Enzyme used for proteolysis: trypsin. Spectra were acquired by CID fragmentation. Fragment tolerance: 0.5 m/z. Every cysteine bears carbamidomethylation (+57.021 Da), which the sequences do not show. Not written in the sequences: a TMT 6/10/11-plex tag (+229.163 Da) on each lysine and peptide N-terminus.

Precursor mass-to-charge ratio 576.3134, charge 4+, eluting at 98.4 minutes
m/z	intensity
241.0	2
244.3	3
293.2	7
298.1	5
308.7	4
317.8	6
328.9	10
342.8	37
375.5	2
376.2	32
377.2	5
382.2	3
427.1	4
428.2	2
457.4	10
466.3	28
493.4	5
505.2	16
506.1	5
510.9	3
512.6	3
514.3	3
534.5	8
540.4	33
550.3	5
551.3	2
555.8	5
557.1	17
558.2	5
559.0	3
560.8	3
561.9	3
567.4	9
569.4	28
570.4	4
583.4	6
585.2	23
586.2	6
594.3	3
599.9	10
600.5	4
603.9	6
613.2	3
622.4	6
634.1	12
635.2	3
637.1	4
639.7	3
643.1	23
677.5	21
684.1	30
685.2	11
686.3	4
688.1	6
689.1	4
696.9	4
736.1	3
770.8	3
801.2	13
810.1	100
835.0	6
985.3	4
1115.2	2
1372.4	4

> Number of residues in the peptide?
16 residues.

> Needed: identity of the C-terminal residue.
That is lysine (K).

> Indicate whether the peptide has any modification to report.
No, none.

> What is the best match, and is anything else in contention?
VQQVPENISFPAEEEK
Conf.: 99%

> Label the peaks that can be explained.
810.1 = y12^2+, 342.8 = b4^2+, 376.2 = y1, 684.1 = b4, 569.4 = b8^2+, 466.3 = y6^2+, 585.2 = b3, 677.5 = b10-H2O^2+, 557.1 = a3, 505.2 = y2, 801.2 = y12-NH3^2+ or y12-H2O^2+, 634.1 = y3, 685.2 = b4 13C, 328.9 = b1, 586.2 = b3 13C, 835.0 = b13^2+, 583.4 = y8^2+, 377.2 = y1 13C, 506.1 = y2 13C, 696.9 = y10^2+, 639.7 = y9^2+, 635.2 = y3 13C